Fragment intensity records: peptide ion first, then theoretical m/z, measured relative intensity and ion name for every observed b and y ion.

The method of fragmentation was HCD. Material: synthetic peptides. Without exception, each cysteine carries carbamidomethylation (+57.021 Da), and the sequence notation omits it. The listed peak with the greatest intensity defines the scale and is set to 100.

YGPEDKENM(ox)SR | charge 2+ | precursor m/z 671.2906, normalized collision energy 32
BEGIN PEAKS
mz:175.119 rel:5 ann:y1
mz:221.092 rel:6 ann:b2
mz:262.151 rel:4 ann:y2
mz:318.145 rel:2 ann:b3
mz:390.687 rel:2 ann:y6++
mz:409.186 rel:2 ann:y3
mz:447.187 rel:5 ann:b4
mz:448.201 rel:7 ann:y7++
mz:512.722 rel:4 ann:y8++
mz:523.229 rel:12 ann:y4
mz:561.248 rel:100 ann:y9++
mz:562.214 rel:8 ann:b5
mz:589.759 rel:74 ann:y10++
mz:652.272 rel:20 ann:y5
mz:690.309 rel:2 ann:b6
mz:780.367 rel:18 ann:y6
mz:819.352 rel:3 ann:b7
mz:895.394 rel:23 ann:y7
mz:933.395 rel:1 ann:b8
mz:1024.436 rel:7 ann:y8
mz:1080.430 rel:1 ann:b9
mz:1121.489 rel:4 ann:y9
mz:1167.462 rel:1 ann:b10
mz:1178.511 rel:2 ann:y10
END PEAKS

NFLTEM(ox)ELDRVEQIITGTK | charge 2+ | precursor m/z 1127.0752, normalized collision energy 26
BEGIN PEAKS
mz:147.113 rel:7 ann:y1
mz:305.182 rel:41 ann:y3
mz:406.230 rel:100 ann:y4
mz:519.314 rel:71 ann:y5
mz:632.398 rel:17 ann:y6
mz:760.456 rel:31 ann:y7
mz:811.380 rel:44 ann:b13++
mz:824.932 rel:13 ann:y14++
mz:867.922 rel:46 ann:b14++
mz:924.464 rel:20 ann:b15++
mz:939.977 rel:14 ann:y16++
mz:1109.482 rel:46 ann:b9
mz:1144.668 rel:73 ann:y10
mz:1493.694 rel:43 ann:b12
mz:1734.837 rel:24 ann:b14
mz:1847.921 rel:20 ann:b15
END PEAKS

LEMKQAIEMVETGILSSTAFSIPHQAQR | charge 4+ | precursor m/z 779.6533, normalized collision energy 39
BEGIN PEAKS
mz:175.119 rel:15 ann:y1
mz:243.134 rel:14 ann:b2
mz:303.178 rel:3 ann:y2
mz:320.170 rel:2 ann:y5++
mz:368.696 rel:9 ann:y6++
mz:374.174 rel:2 ann:b3
mz:374.215 rel:5 ann:y3
mz:472.250 rel:7 ann:b8++
mz:477.244 rel:2 ann:y13+++
mz:502.269 rel:9 ann:b4
mz:502.273 rel:9 ann:y4
mz:537.770 rel:2 ann:b9++
mz:542.288 rel:4 ann:y9++
mz:587.304 rel:2 ann:b10++
mz:630.328 rel:7 ann:b5
mz:639.332 rel:7 ann:y5
mz:671.847 rel:2 ann:y12++
mz:701.365 rel:14 ann:b6
mz:715.363 rel:7 ann:y13++
mz:736.385 rel:100 ann:y6
mz:771.905 rel:2 ann:y14++
mz:814.449 rel:8 ann:b7
mz:849.469 rel:10 ann:y7
mz:936.501 rel:23 ann:y8
mz:943.492 rel:19 ann:b8
mz:1074.532 rel:9 ann:b9
mz:1083.569 rel:16 ann:y9
mz:1154.607 rel:8 ann:y10
mz:1173.601 rel:4 ann:b10
mz:1255.654 rel:5 ann:y11
mz:1342.686 rel:4 ann:y12
mz:1429.718 rel:8 ann:y13
END PEAKS

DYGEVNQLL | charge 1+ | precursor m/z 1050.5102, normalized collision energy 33
BEGIN PEAKS
mz:132.102 rel:10 ann:y1
mz:245.186 rel:5 ann:y2
mz:279.098 rel:73 ann:b2
mz:336.119 rel:62 ann:b3
mz:373.245 rel:4 ann:y3
mz:465.162 rel:100 ann:b4
mz:564.230 rel:34 ann:b5
mz:678.273 rel:19 ann:b6
mz:806.332 rel:27 ann:b7
mz:919.416 rel:5 ann:b8
END PEAKS

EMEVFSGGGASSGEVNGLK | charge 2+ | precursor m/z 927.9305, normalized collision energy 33
BEGIN PEAKS
mz:147.113 rel:11 ann:y1
mz:261.090 rel:19 ann:b2
mz:390.133 rel:100 ann:b3
mz:431.261 rel:36 ann:y4
mz:489.201 rel:18 ann:b4
mz:530.330 rel:15 ann:y5
mz:716.394 rel:16 ann:y7
mz:803.426 rel:19 ann:y8
mz:890.458 rel:42 ann:y9
mz:1018.516 rel:13 ann:y11
mz:1075.538 rel:32 ann:y12
mz:1132.559 rel:56 ann:y13
mz:1219.591 rel:92 ann:y14
mz:1366.660 rel:54 ann:y15
END PEAKS

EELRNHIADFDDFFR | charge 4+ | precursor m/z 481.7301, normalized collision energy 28
BEGIN PEAKS
mz:161.597 rel:1 ann:y2++
mz:175.119 rel:25 ann:y1
mz:235.132 rel:10 ann:y3++
mz:259.092 rel:1 ann:b2
mz:292.645 rel:4 ann:y4++
mz:322.187 rel:100 ann:y2
mz:350.158 rel:2 ann:y5++
mz:360.181 rel:1 ann:b9+++
mz:390.193 rel:26 ann:b6++
mz:446.735 rel:28 ann:b7++
mz:447.546 rel:2 ann:b11+++
mz:469.256 rel:60 ann:y3
mz:482.254 rel:87 ann:b8++
mz:539.767 rel:100 ann:b9++
mz:584.283 rel:51 ann:y4
mz:613.302 rel:22 ann:b10++
mz:642.321 rel:2 ann:b5
mz:670.815 rel:42 ann:b11++
mz:699.310 rel:8 ann:y5
mz:728.329 rel:52 ann:b12++
mz:779.379 rel:23 ann:b6
mz:892.464 rel:6 ann:b7
END PEAKS

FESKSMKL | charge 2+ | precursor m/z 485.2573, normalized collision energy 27
BEGIN PEAKS
mz:132.102 rel:53 ann:y1
mz:260.197 rel:15 ann:y2
mz:277.118 rel:55 ann:b2
mz:347.202 rel:13 ann:y6++
mz:411.723 rel:10 ann:y7++
mz:419.710 rel:10 ann:b7++
mz:478.269 rel:14 ann:y4
mz:606.364 rel:9 ann:y5
mz:693.396 rel:100 ann:y6
mz:710.318 rel:9 ann:b6
mz:822.439 rel:25 ann:y7
END PEAKS

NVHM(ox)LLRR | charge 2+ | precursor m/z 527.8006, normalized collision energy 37
BEGIN PEAKS
mz:175.119 rel:100 ann:y1
mz:214.119 rel:11 ann:b2
mz:331.220 rel:3 ann:y2
mz:351.178 rel:30 ann:b3
mz:421.245 rel:18 ann:y6++
mz:557.388 rel:16 ann:y4
mz:611.297 rel:3 ann:b5
mz:704.424 rel:4 ann:y5
mz:841.482 rel:3 ann:y6
mz:880.482 rel:3 ann:b7
END PEAKS

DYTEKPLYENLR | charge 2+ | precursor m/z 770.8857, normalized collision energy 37
BEGIN PEAKS
mz:175.119 rel:11 ann:y1
mz:279.098 rel:22 ann:b2
mz:288.203 rel:3 ann:y2
mz:380.145 rel:10 ann:b3
mz:402.246 rel:9 ann:y3
mz:452.748 rel:3 ann:y7++
mz:509.188 rel:1 ann:b4
mz:516.795 rel:3 ann:y8++
mz:531.289 rel:4 ann:y4
mz:581.317 rel:1 ann:y9++
mz:631.841 rel:1 ann:y10++
mz:694.352 rel:9 ann:y5
mz:713.372 rel:1 ann:y11++
mz:734.336 rel:1 ann:b6
mz:807.436 rel:8 ann:y6
mz:847.420 rel:1 ann:b7
mz:904.489 rel:100 ann:y7
mz:1032.584 rel:11 ann:y8
mz:1161.626 rel:5 ann:y9
mz:1262.674 rel:3 ann:y10
END PEAKS

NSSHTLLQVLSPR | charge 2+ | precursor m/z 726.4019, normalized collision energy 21
BEGIN PEAKS
mz:175.119 rel:7 ann:y1
mz:202.082 rel:9 ann:b2
mz:272.172 rel:36 ann:y2
mz:289.114 rel:3 ann:b3
mz:359.204 rel:100 ann:y3
mz:426.173 rel:42 ann:b4
mz:472.288 rel:24 ann:y4
mz:527.221 rel:35 ann:b5
mz:571.356 rel:25 ann:y5
mz:582.348 rel:42 ann:y10++
mz:625.864 rel:37 ann:y11++
mz:640.305 rel:35 ann:b6
mz:669.380 rel:8 ann:y12++
mz:699.415 rel:34 ann:y6
mz:753.389 rel:34 ann:b7
mz:812.499 rel:42 ann:y7
mz:881.448 rel:12 ann:b8
mz:925.583 rel:26 ann:y8
mz:980.516 rel:12 ann:b9
mz:1026.631 rel:35 ann:y9
mz:1093.600 rel:44 ann:b10
mz:1163.690 rel:9 ann:y10
mz:1180.632 rel:14 ann:b11
END PEAKS

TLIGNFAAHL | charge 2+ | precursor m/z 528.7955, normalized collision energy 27
BEGIN PEAKS
mz:132.102 rel:2 ann:y1
mz:215.139 rel:82 ann:b2
mz:269.161 rel:18 ann:y2
mz:328.223 rel:6 ann:b3
mz:336.677 rel:1 ann:y6++
mz:340.198 rel:9 ann:y3
mz:365.188 rel:1 ann:y7++
mz:385.245 rel:1 ann:b4
mz:411.235 rel:9 ann:y4
mz:421.730 rel:17 ann:y8++
mz:463.248 rel:1 ann:b9++
mz:478.272 rel:2 ann:y9++
mz:499.287 rel:1 ann:b5
mz:558.303 rel:8 ann:y5
mz:646.356 rel:1 ann:b6
mz:672.346 rel:11 ann:y6
mz:729.368 rel:85 ann:y7
mz:842.452 rel:100 ann:y8
mz:955.536 rel:1 ann:y9
END PEAKS

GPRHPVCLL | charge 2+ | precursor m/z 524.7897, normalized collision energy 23
BEGIN PEAKS
mz:132.102 rel:8 ann:y1
mz:245.186 rel:8 ann:y2
mz:402.700 rel:47 ann:b7++
mz:405.217 rel:21 ann:y3
mz:448.242 rel:17 ann:b4
mz:459.242 rel:100 ann:b8++
mz:601.338 rel:13 ann:y5
mz:644.363 rel:28 ann:b6
END PEAKS